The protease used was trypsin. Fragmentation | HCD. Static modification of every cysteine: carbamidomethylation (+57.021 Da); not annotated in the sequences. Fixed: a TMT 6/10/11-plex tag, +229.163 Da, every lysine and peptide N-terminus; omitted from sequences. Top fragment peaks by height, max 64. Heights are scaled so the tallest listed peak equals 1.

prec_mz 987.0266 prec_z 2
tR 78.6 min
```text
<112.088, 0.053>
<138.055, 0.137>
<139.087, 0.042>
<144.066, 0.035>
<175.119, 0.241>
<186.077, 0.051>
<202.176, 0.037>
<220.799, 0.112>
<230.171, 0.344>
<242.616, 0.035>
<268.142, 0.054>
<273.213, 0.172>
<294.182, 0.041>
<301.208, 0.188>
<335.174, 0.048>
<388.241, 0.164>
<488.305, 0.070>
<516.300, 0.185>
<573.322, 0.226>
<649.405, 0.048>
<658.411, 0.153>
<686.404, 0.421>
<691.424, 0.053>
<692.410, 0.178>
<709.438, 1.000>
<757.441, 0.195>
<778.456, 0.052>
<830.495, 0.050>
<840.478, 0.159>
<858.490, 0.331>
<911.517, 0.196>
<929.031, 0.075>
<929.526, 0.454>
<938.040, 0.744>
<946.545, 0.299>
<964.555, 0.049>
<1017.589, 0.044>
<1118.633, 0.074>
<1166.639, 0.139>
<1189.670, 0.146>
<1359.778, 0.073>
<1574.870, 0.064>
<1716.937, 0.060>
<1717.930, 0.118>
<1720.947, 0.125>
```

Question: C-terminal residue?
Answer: Arginine [R].

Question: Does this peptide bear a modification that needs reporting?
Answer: Yes, this peptide carries phosphorylation on S11.

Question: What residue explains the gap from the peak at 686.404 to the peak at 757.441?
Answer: Gap of 71.037 observed, consistent with residue mass 71.037 for alanine (A).

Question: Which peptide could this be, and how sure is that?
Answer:
- ASQGLATAPAS(ph)PPVLQR: secure

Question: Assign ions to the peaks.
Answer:
709.438: y6
938.040: prec-H3PO4++
929.526: b8
686.404: b5
230.171: tag ion
858.490: b7
946.545: y9-H3PO4
175.119: y1
573.322: b4
911.517: b8-H2O
757.441: b6
301.208: b1
516.300: b3
692.410: y6-NH3
273.213: a1
388.241: b2
840.478: b7-H2O
658.411: a5
1189.670: y12-H3PO4
1166.639: b11-H3PO4
1118.633: y11-H3PO4
1359.778: y14-H3PO4
488.305: a3
1574.870: y16-H3PO4
112.088: imm. R-NH3
778.456: y7-H3PO4
830.495: a7
1017.589: y10-H3PO4
294.182: PPV internal

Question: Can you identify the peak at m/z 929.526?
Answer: Identity of m/z 929.526: b8 - the first 8 residues (ASQGLATA), charge 1+.

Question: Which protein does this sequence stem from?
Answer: Apical junction component 1 homolog (Ajm1, A2AJA9), residues 99 to 115.

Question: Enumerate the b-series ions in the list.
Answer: b1, b2, b3, b4, b5, b6, b7 and b8.

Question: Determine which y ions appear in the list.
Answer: y1 and y6.